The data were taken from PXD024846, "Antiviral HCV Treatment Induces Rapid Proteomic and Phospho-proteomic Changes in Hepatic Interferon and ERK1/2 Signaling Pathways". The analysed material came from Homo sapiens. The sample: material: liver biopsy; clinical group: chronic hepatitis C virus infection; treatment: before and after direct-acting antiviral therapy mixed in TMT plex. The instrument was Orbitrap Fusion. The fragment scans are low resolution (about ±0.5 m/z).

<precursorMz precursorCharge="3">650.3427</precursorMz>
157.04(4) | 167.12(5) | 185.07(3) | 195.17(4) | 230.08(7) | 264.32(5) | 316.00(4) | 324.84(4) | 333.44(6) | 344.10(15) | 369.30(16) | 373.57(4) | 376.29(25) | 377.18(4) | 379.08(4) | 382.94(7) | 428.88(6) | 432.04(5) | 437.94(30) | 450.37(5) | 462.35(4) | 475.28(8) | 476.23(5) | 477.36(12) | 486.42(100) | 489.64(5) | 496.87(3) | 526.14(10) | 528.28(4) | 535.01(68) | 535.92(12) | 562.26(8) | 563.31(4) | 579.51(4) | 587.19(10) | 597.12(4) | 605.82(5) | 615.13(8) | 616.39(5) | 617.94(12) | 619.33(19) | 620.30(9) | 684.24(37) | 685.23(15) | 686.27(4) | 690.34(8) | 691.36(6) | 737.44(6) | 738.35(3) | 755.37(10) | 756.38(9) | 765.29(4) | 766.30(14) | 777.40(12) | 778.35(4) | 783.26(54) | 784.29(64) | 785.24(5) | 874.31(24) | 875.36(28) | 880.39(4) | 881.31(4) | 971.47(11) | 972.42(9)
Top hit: [+229.1629]-NPSSS[+79.9663]VPPPSAGSVK[+229.1629] (confidence 0.70) or [+229.1629]-NPSS[+79.9663]SVPPPSAGSVK[+229.1629] (confidence 0.25)
Measured neutral mass: 1948.006 Da
Matched peaks (best match): y1+ (376.29); y2+ (475.28); y3+ (562.26); y4+ (619.33); y5+ (690.34); y6+ (777.40); y7+ (874.31); y7++ (437.94); y8+ (971.47); y8++ (486.42); y9++ (535.01); y13++ (755.37); b1+ (344.10); b3+ (528.28); b4+ (615.13); b6+ (881.31); y8-H2O++ (477.36); b5-H3PO4+ (684.24); b5-NH3+ (765.29); b6-H3PO4+ (783.26); b7-H3PO4+ (880.39); b9++ or a4+ (587.19); prec-H3PO4+++ (617.94); y1+ isotope (377.18); y4+ isotope (620.30); b5-H3PO4+ isotope (685.23); y8+ isotope (972.42)